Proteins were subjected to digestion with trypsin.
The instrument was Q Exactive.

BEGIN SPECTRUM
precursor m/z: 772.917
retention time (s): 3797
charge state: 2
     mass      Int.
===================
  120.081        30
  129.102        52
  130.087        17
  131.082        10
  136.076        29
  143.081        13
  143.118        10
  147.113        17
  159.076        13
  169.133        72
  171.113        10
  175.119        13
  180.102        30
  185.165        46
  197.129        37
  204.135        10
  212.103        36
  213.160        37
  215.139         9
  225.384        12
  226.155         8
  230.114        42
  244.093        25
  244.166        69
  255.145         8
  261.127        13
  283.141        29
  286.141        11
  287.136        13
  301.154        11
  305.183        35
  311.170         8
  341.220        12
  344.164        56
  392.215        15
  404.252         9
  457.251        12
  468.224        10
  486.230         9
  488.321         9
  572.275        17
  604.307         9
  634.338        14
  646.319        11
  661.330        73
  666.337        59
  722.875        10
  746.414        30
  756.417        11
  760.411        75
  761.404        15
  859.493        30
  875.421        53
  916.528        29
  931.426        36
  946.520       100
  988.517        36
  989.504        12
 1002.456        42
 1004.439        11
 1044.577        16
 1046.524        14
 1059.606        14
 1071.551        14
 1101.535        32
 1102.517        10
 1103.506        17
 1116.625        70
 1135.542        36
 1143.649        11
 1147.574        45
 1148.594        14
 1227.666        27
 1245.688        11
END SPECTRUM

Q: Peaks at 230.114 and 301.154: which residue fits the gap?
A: Between the peaks lies a gap of 71.040, matching alanine (A), for which the residue mass is 71.037.

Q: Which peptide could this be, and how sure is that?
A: AASAQGISVVEQVTGK, 0.99

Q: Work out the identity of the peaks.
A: 129.102 y1-H2O; 130.087 y1-NH3; 143.081 b2; 147.113 y1; 204.135 y2; 212.103 b3-H2O; 230.114 b3; 283.141 b4-H2O; 287.136 SAQ internal; 301.154 b4; 305.183 y3; 404.252 y4; 468.224 b6-H2O; 486.230 b6; 859.493 y8; 946.520 y9; 1059.606 y10; 1116.625 y11; 1227.666 y12-NH3

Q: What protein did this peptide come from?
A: dihydrolipoyl dehydrogenase (A0A3Q7ENY7), residues 414 to 429.